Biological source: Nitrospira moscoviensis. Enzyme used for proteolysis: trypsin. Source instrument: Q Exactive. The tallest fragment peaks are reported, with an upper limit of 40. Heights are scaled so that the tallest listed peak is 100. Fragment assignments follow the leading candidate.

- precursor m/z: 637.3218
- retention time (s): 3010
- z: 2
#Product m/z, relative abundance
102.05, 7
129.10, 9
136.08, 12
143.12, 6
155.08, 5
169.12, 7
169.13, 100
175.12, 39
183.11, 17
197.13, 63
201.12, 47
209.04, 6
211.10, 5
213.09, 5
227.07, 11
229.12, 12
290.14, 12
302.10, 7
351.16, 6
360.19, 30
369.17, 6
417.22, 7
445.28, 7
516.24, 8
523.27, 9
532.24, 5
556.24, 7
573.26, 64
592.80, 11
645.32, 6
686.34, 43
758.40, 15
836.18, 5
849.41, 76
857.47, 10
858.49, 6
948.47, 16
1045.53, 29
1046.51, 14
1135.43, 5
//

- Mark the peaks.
  y1+ at 175.12, y2+ at 290.14, y4+ at 516.24, y5+ at 573.26, y6+ at 686.34, y7+ at 849.41, y8+ at 948.47, y9+ at 1045.53, y9++ at 523.27, b2+ at 229.12, b7+ at 758.40, y5-NH3+ at 556.24, b2-H2O+ at 211.10, a1+ at 102.05, a2+ at 201.12, int GP at 155.08, int VP-CO at 169.13, int VP at 197.13, int PVY at 360.19, imm Y at 136.08

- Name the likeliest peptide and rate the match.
  EVPVYLGPEDR (99%)

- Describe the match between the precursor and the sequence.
  Calculated m/z: 637.3248; error: -4.7 ppm.